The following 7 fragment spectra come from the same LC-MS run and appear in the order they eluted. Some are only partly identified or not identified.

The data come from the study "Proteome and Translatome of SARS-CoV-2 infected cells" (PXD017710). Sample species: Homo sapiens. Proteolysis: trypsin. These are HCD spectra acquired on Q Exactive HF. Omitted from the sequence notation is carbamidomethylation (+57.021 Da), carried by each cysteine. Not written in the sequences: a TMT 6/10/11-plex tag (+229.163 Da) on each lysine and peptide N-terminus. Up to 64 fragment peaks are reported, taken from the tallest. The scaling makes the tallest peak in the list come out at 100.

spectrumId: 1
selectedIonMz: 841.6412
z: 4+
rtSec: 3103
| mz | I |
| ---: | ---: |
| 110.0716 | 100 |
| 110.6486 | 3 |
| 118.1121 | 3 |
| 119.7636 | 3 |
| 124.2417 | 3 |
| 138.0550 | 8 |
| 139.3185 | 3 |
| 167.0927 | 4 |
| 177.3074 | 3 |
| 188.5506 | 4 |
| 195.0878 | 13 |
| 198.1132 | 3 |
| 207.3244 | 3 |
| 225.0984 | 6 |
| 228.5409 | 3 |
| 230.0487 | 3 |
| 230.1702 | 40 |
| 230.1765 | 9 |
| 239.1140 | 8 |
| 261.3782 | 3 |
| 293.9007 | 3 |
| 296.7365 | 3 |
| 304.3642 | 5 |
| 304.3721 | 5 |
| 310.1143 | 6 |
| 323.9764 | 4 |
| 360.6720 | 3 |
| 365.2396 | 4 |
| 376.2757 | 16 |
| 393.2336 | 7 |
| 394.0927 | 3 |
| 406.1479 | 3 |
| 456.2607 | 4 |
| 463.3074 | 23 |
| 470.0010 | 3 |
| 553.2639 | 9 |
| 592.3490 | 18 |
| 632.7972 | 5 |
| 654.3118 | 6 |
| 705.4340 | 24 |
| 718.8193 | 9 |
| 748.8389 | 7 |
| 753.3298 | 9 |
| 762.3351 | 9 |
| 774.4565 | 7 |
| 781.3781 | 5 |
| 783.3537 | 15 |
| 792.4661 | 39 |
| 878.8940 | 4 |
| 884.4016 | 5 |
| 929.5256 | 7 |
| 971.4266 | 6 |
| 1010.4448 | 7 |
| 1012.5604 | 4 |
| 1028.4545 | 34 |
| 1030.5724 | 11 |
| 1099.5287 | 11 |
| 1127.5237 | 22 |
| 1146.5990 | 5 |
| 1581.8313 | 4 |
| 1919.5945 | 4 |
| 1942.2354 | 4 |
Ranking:
1) YCTETSGVHGDSPYGSGTMDTHSLESK picked at isotope +2, very strong, 99%
Explained intensity: 81%
Protein's organism: Homo sapiens
Peak annotations: 376.28: y1 | 463.31: y2 | 592.35: y3 | 705.43: y4 | 792.47: y5 | 929.53: y6 | 1030.57: y7 | 393.23: b1 | 553.26: b2 | 654.31: b3 | 783.35: b4 | 884.40: b5 | 971.43: b6 | 1028.45: b7 | 1127.52: b8 | 632.80: b9^2 | 718.82: b11^2 | 762.34: b12^2 | 774.46: y5-H2O | 456.26: y6-H2O^2 | 1012.56: y7-H2O | 781.38: y13-NH3^2 | 1010.44: b7-H2O | 753.33: b12-H2O^2 | 365.24: a1 | 1099.53: a8 | 167.09: int HG-CO | 195.09: int HG | 225.10: int HS | 239.11: int TH | 310.11: int HGD | 110.07: immonium H | 230.17: whole tag

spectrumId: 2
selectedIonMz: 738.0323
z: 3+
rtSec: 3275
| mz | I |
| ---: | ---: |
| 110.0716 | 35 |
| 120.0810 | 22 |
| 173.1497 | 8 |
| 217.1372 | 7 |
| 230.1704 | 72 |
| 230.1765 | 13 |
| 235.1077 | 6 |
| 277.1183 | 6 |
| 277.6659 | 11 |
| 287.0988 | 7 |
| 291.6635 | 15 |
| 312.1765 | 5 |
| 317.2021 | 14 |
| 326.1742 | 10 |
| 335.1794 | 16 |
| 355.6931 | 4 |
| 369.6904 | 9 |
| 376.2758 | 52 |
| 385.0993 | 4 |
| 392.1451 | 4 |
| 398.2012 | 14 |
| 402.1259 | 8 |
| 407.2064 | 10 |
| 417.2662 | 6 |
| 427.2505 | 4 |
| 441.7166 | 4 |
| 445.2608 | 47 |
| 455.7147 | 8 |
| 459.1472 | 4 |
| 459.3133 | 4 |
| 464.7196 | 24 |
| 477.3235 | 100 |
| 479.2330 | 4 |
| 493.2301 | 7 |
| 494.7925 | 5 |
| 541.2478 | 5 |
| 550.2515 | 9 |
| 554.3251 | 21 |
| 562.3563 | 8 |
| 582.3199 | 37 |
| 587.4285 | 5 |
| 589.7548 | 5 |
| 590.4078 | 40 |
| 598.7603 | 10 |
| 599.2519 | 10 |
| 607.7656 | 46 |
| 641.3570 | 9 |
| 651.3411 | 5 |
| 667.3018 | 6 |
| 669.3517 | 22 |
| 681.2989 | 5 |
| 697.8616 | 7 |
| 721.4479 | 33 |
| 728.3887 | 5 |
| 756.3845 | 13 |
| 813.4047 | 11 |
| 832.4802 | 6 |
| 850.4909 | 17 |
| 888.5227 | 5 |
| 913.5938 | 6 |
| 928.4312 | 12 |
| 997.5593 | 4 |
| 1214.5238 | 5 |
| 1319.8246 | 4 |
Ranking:
1) SQHSSGN[Deamidated]GNDFEMITK picked at isotope +1, strong, 90%
Explained intensity: 87%
Protein's organism: Homo sapiens
Peak annotations: 376.28: y1 | 477.32: y2 | 590.41: y3 | 721.45: y4 | 850.49: y5 | 997.56: y6 | 317.20: b1 | 445.26: b2 | 582.32: b3 | 291.66: b3^2 | 669.35: b4 | 335.18: b4^2 | 756.38: b5 | 813.40: b6 | 407.21: b6^2 | 928.43: b7 | 464.72: b7^2 | 493.23: b8^2 | 550.25: b9^2 | 1214.52: b10 | 607.77: b10^2 | 681.30: b11^2 | 459.31: y2-H2O | 832.48: y5-H2O | 427.25: b2-H2O | 651.34: b4-H2O | 326.17: b4-H2O^2 | 369.69: b5-H2O^2 | 398.20: b6-H2O^2 | 455.71: b7-H2O^2 | 541.25: b9-H2O^2 | 598.76: b10-H2O^2 | 599.25: b10-NH3^2 | 417.27: a2 | 554.33: a3 | 641.36: a4 | 728.39: a5 | 277.12: int FE | 287.10: int N[Deamidated]GN | 392.15: int DFE | 402.13: int N[Deamidated]GND | 110.07: immonium H | 120.08: immonium F | 230.17: whole tag

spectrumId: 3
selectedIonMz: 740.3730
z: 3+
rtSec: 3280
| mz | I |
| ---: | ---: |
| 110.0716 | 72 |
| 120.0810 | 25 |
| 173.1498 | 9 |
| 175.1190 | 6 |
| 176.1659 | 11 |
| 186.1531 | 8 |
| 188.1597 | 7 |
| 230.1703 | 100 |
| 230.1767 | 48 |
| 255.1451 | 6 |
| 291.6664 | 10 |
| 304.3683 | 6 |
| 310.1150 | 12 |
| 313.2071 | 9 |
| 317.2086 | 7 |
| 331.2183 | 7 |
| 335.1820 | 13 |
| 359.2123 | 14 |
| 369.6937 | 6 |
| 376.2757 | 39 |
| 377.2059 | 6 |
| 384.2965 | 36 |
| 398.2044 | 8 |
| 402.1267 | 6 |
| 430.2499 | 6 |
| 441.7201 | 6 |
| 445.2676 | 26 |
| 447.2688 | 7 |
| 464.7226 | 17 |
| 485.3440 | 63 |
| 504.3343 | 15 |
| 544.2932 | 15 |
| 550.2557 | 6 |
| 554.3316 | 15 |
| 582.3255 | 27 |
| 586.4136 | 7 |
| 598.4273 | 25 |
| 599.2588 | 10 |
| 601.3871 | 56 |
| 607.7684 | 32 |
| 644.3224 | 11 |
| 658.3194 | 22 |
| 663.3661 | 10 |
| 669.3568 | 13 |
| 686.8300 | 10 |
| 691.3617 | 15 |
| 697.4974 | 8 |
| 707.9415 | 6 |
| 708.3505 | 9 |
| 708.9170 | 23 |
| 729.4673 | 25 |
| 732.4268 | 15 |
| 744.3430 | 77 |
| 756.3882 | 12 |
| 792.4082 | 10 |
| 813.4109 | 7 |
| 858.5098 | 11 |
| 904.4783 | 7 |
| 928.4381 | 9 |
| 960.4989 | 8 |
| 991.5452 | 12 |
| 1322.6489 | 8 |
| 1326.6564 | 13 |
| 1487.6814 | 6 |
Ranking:
1) EANFTVS[Dehydrated]SMHGDMPQK, weak, 40%
2) EANFTVSS[Dehydrated]MHGDMPQK, very weak, 35%
3) EANFT[Dehydrated]VSSMHGDMPQK, very weak, 15%
Protein's organism: Homo sapiens
Peak annotations for the leading candidate: 376.28: y1 | 504.33: y2 | 601.39: y3 | 732.43: y4 | 904.48: y6 | 359.21: b1 | 430.25: b2 | 544.29: b3 | 691.36: b4 | 792.41: b5 | 960.50: b7 | 658.32: b10^2 | 686.83: b11^2 | 1487.68: b12 | 744.34: b12^2 | 331.22: a1 | 663.37: a4 | 310.12: int HGD | 110.07: immonium H | 120.08: immonium F | 230.17: whole tag

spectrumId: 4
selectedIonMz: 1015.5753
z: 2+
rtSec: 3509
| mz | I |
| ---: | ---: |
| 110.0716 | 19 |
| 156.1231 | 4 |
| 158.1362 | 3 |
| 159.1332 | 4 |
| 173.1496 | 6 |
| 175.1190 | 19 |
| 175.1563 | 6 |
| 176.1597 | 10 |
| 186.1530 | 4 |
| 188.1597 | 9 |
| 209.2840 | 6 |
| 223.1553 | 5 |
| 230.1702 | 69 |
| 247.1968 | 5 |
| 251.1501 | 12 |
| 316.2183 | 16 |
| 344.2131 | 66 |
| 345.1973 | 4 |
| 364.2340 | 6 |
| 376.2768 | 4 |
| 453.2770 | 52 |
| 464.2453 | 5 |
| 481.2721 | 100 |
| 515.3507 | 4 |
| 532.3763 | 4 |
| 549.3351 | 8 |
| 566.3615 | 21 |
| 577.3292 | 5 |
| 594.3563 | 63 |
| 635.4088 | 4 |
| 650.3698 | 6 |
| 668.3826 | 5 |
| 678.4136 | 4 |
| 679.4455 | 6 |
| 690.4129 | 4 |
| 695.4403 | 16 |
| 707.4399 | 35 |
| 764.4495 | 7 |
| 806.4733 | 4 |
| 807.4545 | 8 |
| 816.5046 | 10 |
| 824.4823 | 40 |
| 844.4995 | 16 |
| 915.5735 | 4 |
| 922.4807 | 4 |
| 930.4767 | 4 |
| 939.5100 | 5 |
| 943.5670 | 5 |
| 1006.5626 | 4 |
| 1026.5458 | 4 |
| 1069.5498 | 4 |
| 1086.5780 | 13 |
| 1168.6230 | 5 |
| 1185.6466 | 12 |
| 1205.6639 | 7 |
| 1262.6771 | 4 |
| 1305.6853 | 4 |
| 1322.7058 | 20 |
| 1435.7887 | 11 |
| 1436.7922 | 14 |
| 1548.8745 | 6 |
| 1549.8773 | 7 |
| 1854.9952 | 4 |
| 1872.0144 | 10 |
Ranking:
1) NHLLHVFDEYKR picked at isotope +1, very strong, 99%
Explained intensity: 87%
Protein's organism: Homo sapiens
Peak annotations: 175.12: y1 | 532.38: y2 | 695.44: y3 | 824.48: y4 | 939.51: y5 | 1086.58: y6 | 1185.65: y7 | 1322.71: y8 | 1435.79: y9 | 1548.87: y10 | 344.21: b1 | 481.27: b2 | 594.36: b3 | 707.44: b4 | 844.50: b5 | 943.57: b6 | 1205.66: b8 | 515.35: y2-NH3 | 678.41: y3-NH3 | 806.47: y4-H2O | 807.45: y4-NH3 | 922.48: y5-NH3 | 1069.55: y6-NH3 | 1168.62: y7-NH3 | 1305.69: y8-NH3 | 464.25: b2-NH3 | 577.33: b3-NH3 | 690.41: b4-NH3 | 316.22: a1 | 453.28: a2 | 566.36: a3 | 679.45: a4 | 816.50: a5 | 915.57: a6 | 1006.56: precursor-NH3^2 | 223.16: int HL-CO | 251.15: int HL | 364.23: int HLL | 650.37: int EYK | 110.07: immonium H | 230.17: whole tag | 1436.79: y9 isotope | 1549.88: y10 isotope

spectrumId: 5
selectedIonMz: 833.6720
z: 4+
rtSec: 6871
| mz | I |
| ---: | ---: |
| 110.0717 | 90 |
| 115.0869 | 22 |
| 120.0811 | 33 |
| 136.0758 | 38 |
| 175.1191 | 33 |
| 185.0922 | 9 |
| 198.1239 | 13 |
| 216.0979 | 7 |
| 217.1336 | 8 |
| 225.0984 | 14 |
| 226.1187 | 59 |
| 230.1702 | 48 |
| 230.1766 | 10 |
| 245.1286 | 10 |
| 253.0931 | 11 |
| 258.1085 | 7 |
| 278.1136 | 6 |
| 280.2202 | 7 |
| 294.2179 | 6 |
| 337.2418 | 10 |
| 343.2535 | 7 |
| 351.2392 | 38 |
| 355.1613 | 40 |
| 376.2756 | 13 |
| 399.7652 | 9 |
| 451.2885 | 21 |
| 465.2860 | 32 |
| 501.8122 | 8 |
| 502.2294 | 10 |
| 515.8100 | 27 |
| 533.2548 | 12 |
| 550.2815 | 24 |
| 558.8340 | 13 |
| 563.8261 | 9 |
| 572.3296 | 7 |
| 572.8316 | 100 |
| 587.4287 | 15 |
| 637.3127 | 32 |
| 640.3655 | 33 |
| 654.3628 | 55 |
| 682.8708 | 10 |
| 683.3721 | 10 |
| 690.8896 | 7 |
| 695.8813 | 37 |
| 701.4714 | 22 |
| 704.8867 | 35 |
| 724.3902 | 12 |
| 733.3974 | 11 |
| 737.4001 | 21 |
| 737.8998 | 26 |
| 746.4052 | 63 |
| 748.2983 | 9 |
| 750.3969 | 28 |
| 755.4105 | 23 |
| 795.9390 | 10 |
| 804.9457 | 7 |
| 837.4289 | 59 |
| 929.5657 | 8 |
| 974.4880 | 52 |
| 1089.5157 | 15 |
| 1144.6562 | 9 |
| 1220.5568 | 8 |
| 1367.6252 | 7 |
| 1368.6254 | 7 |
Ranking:
1) KNPMTNYTTVPQEFMDHSISPFMR picked at isotope +2, very strong, 99%
Explained intensity: 83%
Protein's organism: Homo sapiens
Peak annotations: 175.12: y1 | 550.28: y4 | 637.31: y5 | 750.40: y6 | 837.43: y7 | 974.49: y8 | 1089.52: y9 | 1220.56: y10 | 1367.63: y11 | 587.43: b1 | 294.22: b1^2 | 701.47: b2 | 351.24: b2^2 | 399.77: b3^2 | 929.57: b4 | 465.29: b4^2 | 515.81: b5^2 | 1144.66: b6 | 572.83: b6^2 | 654.36: b7^2 | 704.89: b8^2 | 755.41: b9^2 | 804.95: b10^2 | 533.25: y4-NH3 | 563.83: b6-H2O^2 | 695.88: b8-H2O^2 | 746.41: b9-H2O^2 | 795.94: b10-H2O^2 | 185.09: int SP | 198.12: int PQ-CO | 216.10: int TN | 217.13: int PF-CO | 225.10: int HS | 226.12: int PQ | 245.13: int PF | 253.09: int DH | 258.11: int QE | 278.11: int NY | 355.16: int PQE | 502.23: int PQEF | 748.30: int PQEFMD | 110.07: immonium H | 120.08: immonium F | 136.08: immonium Y | 230.17: whole tag | 1368.63: y11 isotope

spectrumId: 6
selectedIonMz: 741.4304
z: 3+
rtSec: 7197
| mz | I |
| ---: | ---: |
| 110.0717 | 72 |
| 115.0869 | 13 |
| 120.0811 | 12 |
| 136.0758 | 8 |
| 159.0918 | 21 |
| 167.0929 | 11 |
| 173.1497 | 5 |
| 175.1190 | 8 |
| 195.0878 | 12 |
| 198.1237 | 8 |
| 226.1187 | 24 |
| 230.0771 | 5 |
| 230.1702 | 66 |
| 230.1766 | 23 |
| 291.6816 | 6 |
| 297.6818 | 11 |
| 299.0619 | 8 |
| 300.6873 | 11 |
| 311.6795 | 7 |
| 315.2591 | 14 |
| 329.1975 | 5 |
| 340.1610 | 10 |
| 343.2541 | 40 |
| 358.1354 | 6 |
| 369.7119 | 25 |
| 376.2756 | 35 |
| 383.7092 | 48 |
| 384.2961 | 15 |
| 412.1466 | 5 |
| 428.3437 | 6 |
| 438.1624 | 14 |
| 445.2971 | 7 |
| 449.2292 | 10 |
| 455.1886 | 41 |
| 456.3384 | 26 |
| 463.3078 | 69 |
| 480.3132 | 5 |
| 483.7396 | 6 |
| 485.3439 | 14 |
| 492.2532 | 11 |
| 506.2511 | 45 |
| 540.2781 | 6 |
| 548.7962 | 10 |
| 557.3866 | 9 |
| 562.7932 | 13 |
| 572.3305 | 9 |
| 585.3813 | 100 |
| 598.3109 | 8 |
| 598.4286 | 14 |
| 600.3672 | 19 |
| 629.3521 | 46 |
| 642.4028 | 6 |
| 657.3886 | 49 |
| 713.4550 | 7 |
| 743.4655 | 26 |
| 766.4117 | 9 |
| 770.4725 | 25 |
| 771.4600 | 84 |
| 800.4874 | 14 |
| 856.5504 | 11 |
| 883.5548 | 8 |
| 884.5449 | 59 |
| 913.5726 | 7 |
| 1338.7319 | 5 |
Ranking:
1) LIEWLPQNDLLGHSK picked at isotope +1, very strong, 98%
Explained intensity: 67%
Protein's organism: Homo sapiens
Peak annotations: 376.28: y1 | 463.31: y2 | 600.37: y3 | 300.69: y3^2 | 657.39: y4 | 329.20: y4^2 | 770.47: y5 | 883.55: y6 | 343.25: b1 | 456.34: b2 | 585.38: b3 | 771.46: b4 | 884.54: b5 | 1338.73: b9 | 445.30: y2-H2O | 291.68: y3-H2O^2 | 315.26: a1 | 428.34: a2 | 557.39: a3 | 743.47: a4 | 856.55: a5 | 167.09: int GH-CO | 195.09: int GH | 198.12: int PQ-CO | 226.12: int PQ | 230.08: int ND | 340.16: int PQN | 358.14: int QND | 455.19: int PQND | 110.07: immonium H | 159.09: immonium W | 230.17: whole tag

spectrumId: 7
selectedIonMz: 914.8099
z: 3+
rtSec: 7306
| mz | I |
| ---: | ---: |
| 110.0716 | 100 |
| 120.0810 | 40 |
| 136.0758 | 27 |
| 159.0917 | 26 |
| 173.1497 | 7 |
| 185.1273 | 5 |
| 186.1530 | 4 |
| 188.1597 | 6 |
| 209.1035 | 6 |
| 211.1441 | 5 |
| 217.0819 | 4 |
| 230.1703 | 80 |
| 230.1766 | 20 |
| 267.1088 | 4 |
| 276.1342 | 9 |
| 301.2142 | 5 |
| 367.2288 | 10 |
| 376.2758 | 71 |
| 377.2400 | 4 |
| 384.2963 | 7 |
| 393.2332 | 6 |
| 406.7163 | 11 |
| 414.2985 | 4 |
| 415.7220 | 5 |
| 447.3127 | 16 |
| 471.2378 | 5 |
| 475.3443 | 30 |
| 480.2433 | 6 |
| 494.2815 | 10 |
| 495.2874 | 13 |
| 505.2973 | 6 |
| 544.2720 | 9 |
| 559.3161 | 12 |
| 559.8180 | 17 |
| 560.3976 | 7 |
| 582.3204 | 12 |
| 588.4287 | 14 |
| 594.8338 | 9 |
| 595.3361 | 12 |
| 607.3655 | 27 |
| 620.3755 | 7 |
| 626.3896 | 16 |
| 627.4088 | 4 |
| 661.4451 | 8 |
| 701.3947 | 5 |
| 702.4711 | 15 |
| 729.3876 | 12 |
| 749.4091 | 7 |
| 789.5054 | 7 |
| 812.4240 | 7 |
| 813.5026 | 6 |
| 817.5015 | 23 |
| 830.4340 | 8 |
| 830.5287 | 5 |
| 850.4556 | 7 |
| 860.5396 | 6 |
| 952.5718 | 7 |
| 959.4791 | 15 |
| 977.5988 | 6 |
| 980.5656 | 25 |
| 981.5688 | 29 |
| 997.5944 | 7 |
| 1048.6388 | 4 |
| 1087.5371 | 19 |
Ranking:
1) HGASFTEQWTDGFAFQNLVK picked at isotope +1, very strong, 99%
Explained intensity: 59%
Protein's organism: Homo sapiens
Peak annotations: 376.28: y1 | 475.34: y2 | 588.43: y3 | 702.47: y4 | 830.53: y5 | 977.60: y6 | 1048.64: y7 | 367.23: b1 | 495.29: b3 | 582.32: b4 | 729.39: b5 | 830.43: b6 | 415.72: b6^2 | 959.48: b7 | 480.24: b7^2 | 1087.54: b8 | 544.27: b8^2 | 813.50: y5-NH3 | 812.42: b6-H2O | 406.72: b6-H2O^2 | 471.24: b7-H2O^2 | 701.39: a5 | 217.08: int TD | 276.13: int FQ | 110.07: immonium H | 120.08: immonium F | 159.09: immonium W | 230.17: whole tag